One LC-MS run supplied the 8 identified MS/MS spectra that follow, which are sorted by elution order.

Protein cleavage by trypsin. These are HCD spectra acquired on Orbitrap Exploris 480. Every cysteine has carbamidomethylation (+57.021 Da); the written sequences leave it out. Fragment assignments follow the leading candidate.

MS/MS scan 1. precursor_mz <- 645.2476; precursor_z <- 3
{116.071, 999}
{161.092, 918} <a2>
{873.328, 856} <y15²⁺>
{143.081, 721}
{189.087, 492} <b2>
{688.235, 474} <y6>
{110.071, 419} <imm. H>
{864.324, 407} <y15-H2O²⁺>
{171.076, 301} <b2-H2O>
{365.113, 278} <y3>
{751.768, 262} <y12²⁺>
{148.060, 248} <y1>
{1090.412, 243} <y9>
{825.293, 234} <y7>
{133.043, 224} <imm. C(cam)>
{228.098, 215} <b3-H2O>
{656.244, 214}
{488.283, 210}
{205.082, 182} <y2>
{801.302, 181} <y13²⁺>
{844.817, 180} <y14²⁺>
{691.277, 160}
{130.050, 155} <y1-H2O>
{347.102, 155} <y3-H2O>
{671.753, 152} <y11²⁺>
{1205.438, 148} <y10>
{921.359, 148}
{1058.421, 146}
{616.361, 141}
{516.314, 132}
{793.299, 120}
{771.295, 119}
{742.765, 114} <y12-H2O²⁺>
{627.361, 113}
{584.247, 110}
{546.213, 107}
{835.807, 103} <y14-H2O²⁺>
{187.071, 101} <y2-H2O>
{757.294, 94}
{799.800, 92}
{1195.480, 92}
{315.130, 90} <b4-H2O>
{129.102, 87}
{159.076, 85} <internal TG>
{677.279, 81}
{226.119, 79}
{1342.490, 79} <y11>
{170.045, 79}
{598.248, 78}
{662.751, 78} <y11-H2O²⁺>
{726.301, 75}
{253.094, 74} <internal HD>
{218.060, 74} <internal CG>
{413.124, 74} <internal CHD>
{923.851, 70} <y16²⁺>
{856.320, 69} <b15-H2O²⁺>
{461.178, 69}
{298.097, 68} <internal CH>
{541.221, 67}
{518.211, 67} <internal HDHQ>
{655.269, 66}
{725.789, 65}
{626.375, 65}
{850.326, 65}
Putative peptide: STGSVCHDHQHHGECGE 99%
Formula: C74H108N28O30S2 | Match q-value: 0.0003

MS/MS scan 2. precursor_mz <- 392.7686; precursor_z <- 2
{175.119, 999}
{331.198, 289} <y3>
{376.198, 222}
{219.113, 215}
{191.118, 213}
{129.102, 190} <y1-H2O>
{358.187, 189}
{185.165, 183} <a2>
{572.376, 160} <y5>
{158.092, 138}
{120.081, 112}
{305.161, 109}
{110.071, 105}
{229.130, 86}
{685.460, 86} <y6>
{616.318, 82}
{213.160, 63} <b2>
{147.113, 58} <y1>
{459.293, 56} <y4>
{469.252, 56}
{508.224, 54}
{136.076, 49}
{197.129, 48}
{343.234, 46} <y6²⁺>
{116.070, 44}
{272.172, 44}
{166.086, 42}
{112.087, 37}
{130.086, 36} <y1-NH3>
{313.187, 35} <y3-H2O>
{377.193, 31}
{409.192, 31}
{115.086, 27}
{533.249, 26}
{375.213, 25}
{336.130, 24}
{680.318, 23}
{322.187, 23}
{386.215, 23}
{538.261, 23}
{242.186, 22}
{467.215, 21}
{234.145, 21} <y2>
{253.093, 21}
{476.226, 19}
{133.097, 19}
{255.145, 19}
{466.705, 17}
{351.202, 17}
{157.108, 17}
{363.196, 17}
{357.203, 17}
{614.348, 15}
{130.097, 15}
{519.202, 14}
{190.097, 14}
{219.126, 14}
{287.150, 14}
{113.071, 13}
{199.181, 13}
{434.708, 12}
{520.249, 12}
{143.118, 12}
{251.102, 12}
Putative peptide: VLLKPSK 99%
Formula: C37H69N9O9 | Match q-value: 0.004

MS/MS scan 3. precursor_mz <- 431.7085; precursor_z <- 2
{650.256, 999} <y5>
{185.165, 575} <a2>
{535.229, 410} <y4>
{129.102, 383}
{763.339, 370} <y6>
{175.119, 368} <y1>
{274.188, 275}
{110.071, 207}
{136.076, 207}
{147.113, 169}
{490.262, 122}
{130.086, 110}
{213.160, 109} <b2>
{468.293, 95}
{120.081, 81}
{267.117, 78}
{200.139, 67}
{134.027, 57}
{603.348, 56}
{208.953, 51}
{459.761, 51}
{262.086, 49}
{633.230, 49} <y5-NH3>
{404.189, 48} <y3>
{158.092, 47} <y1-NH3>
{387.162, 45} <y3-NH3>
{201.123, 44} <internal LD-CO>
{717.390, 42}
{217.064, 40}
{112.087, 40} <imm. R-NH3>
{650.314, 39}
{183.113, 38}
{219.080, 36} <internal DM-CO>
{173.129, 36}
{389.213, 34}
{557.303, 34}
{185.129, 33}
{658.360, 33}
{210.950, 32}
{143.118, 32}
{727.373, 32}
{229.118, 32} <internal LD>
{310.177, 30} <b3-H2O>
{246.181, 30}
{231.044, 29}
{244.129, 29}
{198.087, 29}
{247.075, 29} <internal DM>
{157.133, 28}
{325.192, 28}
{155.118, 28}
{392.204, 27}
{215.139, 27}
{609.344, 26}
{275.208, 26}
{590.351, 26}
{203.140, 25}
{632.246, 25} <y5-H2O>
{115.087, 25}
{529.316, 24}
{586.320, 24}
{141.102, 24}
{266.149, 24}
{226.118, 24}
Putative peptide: VLDMNDR 99%
Formula: C34H59N11O13S | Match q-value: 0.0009

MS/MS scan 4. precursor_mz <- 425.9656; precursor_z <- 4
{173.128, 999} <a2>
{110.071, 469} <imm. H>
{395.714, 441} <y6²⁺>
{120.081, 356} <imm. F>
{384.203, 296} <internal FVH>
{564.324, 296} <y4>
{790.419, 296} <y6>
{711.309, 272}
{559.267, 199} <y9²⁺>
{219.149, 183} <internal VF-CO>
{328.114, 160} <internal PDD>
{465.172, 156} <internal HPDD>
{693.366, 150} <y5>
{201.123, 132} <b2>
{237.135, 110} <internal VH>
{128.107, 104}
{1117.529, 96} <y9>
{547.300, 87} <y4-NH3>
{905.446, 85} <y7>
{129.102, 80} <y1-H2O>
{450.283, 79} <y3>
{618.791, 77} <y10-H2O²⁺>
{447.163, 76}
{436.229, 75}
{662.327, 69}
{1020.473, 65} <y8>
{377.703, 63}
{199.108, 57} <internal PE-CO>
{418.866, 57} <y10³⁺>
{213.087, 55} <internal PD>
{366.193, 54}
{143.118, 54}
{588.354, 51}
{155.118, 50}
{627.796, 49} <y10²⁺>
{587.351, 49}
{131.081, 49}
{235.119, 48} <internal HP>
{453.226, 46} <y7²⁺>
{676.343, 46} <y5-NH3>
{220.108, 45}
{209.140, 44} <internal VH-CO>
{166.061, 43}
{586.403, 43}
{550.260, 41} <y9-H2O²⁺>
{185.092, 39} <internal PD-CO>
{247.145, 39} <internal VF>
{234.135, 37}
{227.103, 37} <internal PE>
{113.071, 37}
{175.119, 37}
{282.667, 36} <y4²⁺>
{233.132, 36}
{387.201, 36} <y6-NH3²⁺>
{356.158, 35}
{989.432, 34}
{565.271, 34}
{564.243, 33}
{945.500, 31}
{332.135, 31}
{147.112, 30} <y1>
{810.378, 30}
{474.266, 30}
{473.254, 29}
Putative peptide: TVFVHPDDPENFRK 99%
Formula: C77H113N21O23 | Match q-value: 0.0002

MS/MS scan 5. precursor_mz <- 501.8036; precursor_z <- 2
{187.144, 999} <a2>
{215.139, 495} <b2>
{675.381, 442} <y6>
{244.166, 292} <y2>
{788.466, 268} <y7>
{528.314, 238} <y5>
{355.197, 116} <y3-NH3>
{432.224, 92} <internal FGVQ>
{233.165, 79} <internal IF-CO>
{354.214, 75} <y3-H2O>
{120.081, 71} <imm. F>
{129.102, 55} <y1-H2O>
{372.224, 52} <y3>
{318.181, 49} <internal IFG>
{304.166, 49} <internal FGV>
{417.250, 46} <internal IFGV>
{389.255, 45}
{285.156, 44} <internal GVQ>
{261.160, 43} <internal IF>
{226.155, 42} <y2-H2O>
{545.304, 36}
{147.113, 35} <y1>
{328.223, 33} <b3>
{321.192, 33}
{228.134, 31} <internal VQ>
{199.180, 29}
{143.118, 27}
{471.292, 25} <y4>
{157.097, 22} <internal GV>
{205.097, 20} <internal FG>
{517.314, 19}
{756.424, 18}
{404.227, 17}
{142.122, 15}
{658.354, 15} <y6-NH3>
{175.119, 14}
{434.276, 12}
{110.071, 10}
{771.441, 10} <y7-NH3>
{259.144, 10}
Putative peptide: TLIFGVQPK 99%
Formula: C48H79N11O12 | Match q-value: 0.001

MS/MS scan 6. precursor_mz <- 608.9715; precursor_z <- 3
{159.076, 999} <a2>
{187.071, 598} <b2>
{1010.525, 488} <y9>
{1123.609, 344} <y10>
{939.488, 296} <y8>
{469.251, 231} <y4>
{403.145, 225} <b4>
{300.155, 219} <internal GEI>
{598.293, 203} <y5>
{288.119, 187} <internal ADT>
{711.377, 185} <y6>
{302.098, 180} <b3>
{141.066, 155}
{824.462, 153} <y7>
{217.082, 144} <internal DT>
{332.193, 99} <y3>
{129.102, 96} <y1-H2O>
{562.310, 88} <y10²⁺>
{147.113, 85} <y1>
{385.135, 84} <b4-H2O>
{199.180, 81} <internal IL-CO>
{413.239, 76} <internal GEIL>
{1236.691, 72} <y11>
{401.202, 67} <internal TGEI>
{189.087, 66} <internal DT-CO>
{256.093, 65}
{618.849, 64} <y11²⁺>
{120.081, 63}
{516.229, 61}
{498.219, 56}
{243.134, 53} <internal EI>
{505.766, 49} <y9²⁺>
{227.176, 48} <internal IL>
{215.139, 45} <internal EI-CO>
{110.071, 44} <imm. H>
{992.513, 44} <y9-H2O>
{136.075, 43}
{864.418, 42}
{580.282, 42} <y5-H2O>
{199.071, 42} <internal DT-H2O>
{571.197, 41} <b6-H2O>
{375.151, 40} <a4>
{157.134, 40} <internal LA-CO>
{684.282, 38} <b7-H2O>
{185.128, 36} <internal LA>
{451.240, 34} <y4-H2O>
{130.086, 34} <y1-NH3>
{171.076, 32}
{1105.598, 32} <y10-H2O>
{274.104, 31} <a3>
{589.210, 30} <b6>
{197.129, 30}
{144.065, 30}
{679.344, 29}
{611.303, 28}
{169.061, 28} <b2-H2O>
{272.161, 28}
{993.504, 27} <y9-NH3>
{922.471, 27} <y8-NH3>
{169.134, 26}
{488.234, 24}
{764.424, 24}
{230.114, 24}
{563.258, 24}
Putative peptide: DADTGEILADLIEHGQK 99%
Formula: C77H125N21O30 | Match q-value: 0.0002

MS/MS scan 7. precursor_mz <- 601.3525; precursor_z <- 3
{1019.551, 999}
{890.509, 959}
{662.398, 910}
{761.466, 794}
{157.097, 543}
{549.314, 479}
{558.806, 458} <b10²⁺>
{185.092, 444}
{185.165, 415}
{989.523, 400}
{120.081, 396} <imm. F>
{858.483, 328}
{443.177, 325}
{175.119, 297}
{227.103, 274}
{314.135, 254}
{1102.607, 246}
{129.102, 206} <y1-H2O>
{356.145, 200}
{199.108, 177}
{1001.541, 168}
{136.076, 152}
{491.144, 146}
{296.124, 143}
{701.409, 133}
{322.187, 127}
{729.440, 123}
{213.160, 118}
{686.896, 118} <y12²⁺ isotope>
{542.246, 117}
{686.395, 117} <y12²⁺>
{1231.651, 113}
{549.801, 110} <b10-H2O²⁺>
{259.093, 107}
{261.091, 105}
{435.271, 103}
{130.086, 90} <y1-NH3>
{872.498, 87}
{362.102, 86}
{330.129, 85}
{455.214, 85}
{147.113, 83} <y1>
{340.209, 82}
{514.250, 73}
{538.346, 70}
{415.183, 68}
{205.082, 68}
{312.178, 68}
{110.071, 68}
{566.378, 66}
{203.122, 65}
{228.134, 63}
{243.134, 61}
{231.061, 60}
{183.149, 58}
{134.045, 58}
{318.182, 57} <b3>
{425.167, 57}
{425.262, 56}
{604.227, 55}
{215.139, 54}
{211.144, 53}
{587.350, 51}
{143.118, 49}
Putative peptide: FGLIPEFVGRLPVMVK 90%
Formula: C87H140N20O19S | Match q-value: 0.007

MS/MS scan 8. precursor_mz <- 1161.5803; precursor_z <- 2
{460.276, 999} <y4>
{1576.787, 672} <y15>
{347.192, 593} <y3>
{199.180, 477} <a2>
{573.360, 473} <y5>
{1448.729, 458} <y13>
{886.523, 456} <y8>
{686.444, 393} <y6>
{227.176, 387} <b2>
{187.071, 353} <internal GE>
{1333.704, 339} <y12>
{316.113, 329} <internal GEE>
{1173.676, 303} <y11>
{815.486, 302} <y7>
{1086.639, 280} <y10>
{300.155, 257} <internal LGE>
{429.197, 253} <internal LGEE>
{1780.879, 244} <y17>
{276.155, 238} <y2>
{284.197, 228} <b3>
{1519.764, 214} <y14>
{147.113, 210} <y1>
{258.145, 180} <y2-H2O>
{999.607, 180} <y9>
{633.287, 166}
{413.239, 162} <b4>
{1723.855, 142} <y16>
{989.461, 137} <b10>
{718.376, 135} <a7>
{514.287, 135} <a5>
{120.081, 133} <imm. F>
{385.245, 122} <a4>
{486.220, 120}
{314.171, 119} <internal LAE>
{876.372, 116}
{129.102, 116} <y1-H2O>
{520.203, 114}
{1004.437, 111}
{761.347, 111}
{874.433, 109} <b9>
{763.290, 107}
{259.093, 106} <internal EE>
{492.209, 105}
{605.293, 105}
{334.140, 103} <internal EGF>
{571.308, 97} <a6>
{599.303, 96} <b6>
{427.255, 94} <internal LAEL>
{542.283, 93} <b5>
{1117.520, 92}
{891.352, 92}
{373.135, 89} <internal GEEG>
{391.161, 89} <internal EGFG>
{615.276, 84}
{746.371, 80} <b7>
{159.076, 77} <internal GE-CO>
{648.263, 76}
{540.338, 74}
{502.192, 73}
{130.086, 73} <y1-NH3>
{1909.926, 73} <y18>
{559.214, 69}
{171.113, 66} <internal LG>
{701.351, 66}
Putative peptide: ILGEEGFGADCSSLAELILAEK 99%
Formula: C101H164N24O36S | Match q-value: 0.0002